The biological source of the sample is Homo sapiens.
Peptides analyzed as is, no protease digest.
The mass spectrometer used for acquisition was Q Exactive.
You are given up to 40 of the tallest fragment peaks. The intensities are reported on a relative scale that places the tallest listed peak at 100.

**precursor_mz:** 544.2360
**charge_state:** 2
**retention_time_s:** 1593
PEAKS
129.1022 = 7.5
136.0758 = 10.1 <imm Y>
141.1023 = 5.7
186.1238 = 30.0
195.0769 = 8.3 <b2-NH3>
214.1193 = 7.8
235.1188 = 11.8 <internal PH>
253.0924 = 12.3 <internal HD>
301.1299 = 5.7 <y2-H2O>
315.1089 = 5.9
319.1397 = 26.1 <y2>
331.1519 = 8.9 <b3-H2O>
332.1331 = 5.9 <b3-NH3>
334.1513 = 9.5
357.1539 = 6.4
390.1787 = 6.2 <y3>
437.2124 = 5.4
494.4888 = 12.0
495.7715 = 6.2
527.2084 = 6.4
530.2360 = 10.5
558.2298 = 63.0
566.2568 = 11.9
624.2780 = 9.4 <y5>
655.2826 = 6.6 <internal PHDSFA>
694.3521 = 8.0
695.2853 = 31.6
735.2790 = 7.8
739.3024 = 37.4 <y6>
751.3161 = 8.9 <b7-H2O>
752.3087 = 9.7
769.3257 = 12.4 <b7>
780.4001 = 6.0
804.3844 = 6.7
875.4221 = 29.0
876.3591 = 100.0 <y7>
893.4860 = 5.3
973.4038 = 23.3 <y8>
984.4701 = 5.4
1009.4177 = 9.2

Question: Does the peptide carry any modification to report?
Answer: No modification to report.

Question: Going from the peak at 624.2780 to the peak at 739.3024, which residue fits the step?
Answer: The residue matching the gap of 115.0244 is aspartate (D), residue mass 115.0269.

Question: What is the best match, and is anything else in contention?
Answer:
* NPHDSFAHY (0.99)

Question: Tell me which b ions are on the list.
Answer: b7.

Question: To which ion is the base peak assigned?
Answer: Ion: y7. m/z: 876.3591. Corresponds to the last 7 residues (HDSFAHY), charge 1+.

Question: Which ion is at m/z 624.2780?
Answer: m/z 624.2780 is assigned as y5, that is, the last 5 residues (SFAHY), charge 1+.

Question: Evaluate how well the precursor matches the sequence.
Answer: m/z calculated: 544.2332. Resulting error: +5.1 ppm.